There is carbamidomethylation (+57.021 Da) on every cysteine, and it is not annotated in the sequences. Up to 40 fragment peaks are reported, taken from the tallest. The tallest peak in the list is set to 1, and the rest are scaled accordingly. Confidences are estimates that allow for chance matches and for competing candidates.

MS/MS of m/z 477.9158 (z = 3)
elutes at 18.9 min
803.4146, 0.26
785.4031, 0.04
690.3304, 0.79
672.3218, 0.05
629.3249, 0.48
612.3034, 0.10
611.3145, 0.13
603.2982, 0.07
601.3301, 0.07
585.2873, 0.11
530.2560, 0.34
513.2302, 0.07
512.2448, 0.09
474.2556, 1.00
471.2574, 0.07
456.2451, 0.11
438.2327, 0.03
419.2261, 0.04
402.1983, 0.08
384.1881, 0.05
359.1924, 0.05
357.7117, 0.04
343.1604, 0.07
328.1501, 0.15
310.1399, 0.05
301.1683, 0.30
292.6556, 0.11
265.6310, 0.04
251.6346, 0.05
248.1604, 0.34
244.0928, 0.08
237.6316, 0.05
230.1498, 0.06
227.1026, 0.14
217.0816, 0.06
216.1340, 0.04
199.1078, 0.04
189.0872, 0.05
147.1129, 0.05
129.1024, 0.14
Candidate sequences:
- ASKDQVLSEPETK - 0.99
Formula: C60H102N16O24 | Calculated monoisotopic mass: 1430.7253 Da | Precursor mass error: +0.2 ppm | Bonds covered: 8 of 12 | Observed mass: 1430.726 Da | Order not shown by the fragments: A1-D4, P10-E11
Ion assignments: y1-18 = 129.1024, y1 = 147.1129, internal SE-28 = 189.0872, internal EP-28 = 199.1078, internal SK = 216.1340, internal SE = 217.0816, internal EP = 227.1026, y2-18 = 230.1498, y4^2 = 237.6316, internal DQ = 244.0928, y2 = 248.1604, b5^2 = 265.6310, internal PET-18 = 310.1399, internal PET = 328.1501, internal DQV = 343.1604, y3-18 = 359.1924, b4-18 = 384.1881, b4 = 402.1983, y4-18 = 456.2451, internal KDQV = 471.2574, y4 = 474.2556, b5-18 = 512.2448, b5-17 = 513.2302, b5 = 530.2560, y5-18 = 585.2873, a6 = 601.3301, y5 = 603.2982, b6-18 = 611.3145, b6-17 = 612.3034, b6 = 629.3249, y6-18 = 672.3218, y6 = 690.3304, y7-18 = 785.4031, y7 = 803.4146

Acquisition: Recorded for this sample: run type: standard. For these spectra the fragmentation method was HCD. Origin: chemical peptide synthesis.